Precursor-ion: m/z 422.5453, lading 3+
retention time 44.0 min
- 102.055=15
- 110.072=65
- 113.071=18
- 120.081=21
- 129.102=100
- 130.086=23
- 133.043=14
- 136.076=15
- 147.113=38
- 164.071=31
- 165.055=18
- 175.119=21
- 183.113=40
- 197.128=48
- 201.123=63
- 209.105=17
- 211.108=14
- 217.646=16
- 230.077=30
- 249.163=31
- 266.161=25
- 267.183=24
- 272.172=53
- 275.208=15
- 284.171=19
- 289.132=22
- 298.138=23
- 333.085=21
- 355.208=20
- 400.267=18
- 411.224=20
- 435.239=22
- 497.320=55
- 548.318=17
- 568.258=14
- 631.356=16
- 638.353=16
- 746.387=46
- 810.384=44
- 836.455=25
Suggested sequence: LNDIDM(+15.99)LC(+57.02)KK
Chance of being right: 99%
Modifications: oxidation on M6 and carbamidomethylation on C8
Molecular formula: C52H92N14O18S2
Theoretical neutral mass: 1264.6155 Da
Mass error: -1.2 ppm
Explained intensity: 31%
Bond coverage: 5 of 9
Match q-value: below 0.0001
Organism: Helicobacter cinaedi
Measured neutral mass: 1264.614 Da
Order taken from the database: L1-I4, D5-M6
Peak identities: 147.113 (y1+), 275.208 (y2+), 435.239 (y3+), 548.318 (y4+), 810.384 (y6+), 129.102 (y1-H2O+), 130.086 (y1-NH3+), 631.356 (y5-CH4SO+), 746.387 (y6-CH4SO+), 568.258 (y9-NH3++), 211.108 (b2-NH3+), 133.043 (C(cam) immonium)

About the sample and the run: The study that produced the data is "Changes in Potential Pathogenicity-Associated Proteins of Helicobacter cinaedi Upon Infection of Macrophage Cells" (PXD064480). Species of origin: Helicobacter cinaedi CCUG 18818 = ATCC BAA-847. Conditions of this sample: strain: ATCC BAA-847. Proteins were subjected to digestion with trypsin. Acquisition instrument: Q Exactive HF.